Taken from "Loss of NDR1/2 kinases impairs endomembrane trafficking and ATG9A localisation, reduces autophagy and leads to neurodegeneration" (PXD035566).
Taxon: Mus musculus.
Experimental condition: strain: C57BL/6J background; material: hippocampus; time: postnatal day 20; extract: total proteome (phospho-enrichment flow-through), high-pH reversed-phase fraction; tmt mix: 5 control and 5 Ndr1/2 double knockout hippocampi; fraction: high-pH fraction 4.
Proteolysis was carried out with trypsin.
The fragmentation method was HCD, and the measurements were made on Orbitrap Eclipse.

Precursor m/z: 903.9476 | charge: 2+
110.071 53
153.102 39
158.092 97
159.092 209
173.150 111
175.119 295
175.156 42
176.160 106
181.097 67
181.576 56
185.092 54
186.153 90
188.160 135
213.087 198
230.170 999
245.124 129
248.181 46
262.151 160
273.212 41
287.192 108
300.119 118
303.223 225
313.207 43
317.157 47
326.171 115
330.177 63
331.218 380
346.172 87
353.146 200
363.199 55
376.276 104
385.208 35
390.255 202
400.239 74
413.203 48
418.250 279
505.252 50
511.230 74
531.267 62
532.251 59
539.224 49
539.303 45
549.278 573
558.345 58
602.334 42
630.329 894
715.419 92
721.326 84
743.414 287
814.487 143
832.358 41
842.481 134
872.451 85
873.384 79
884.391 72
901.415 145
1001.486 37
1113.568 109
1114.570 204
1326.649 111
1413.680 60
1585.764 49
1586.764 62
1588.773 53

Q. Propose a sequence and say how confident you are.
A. (tmt)-TSPDLVPM(ox)GDWTSR - very high, 99%

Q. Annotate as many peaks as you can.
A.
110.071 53 n/a
153.102 39 n/a
158.092 97 y1-NH3
159.092 209 imm(W)
173.150 111 n/a
175.119 295 y1
175.156 42 n/a
176.160 106 n/a
181.097 67 n/a
181.576 56 n/a
185.092 54 int. SP
186.153 90 n/a
188.160 135 n/a
213.087 198 int. PD
230.170 999 intact tag
245.124 129 y2-NH3
248.181 46 n/a
262.151 160 y2
273.212 41 n/a
287.192 108 n/a
300.119 118 int. SPD
303.223 225 a1
313.207 43 n/a
317.157 47 n/a
326.171 115 int. PDL
330.177 63 n/a
331.218 380 b1
346.172 87 y3-NH3
353.146 200 n/a
363.199 55 y3
376.276 104 n/a
385.208 35 n/a
390.255 202 a2
400.239 74 b2-H2O
413.203 48 int. SPDL
418.250 279 b2
505.252 50 n/a
511.230 74 n/a
531.267 62 y4-H2O
532.251 59 y4-NH3
539.224 49 n/a
539.303 45 n/a
549.278 573 y4
558.345 58 n/a
602.334 42 a4
630.329 894 b4
715.419 92 a5
721.326 84 y6
743.414 287 b5
814.487 143 a6
832.358 41 n/a
842.481 134 b6
872.451 85 n/a
873.384 79 n/a
884.391 72 n/a
901.415 145 y8-CH4SO
1001.486 37 n/a
1113.568 109 y10-CH4SO
1114.570 204 n/a
1326.649 111 n/a
1413.680 60 n/a
1585.764 49 n/a
1586.764 62 n/a
1588.773 53 n/a